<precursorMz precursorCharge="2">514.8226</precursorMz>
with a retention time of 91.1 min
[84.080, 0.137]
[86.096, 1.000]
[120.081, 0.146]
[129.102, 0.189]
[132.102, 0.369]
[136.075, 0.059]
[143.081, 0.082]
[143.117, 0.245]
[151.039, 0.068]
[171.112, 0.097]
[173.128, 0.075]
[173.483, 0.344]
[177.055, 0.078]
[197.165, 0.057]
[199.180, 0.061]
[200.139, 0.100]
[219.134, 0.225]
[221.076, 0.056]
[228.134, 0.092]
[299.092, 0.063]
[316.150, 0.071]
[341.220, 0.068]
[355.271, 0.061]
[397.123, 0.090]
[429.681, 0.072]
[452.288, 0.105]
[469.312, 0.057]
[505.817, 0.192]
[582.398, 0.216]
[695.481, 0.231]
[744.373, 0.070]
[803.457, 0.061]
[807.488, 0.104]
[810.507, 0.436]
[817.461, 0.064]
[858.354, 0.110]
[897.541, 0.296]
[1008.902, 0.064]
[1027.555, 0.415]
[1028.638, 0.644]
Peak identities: {"84.080": "imm K-NH3", "86.096": "imm L/I", "132.102": "y1+", "200.139": "internal-LN-CO", "219.134": "y2+", "228.134": "internal-LN", "316.150": "y3-H2O+", "341.220": "internal-ILN", "355.271": "b3+", "452.288": "b4-NH3+", "469.312": "b4+", "505.817": "prec-H2O++", "582.398": "b5+", "695.481": "b6+", "810.507": "b7+", "897.541": "b8+", "1028.638": "prec+"}
Leading candidate: KILNILDSI [99%]
Precursor mass error: +2.8 ppm
Protein: Nuclear pore complex protein Nup205 (NUP205, Q92621)
Residues: 1181-1189
Species: Homo sapiens
Order taken from the database: K1-L3

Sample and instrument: The sample was sourced from Homo sapiens. Conditions of this sample: run type: fraction series; strain: SK-N-MC expressing HLA-A*02:01; material: cells; health: Ewing sarcoma; treatment: untreated; extract: HLA class I peptides (bb7.2 immunoprecipitation); fraction: 10. These peptides were analyzed without prior protease digestion. Data were collected on Orbitrap Fusion.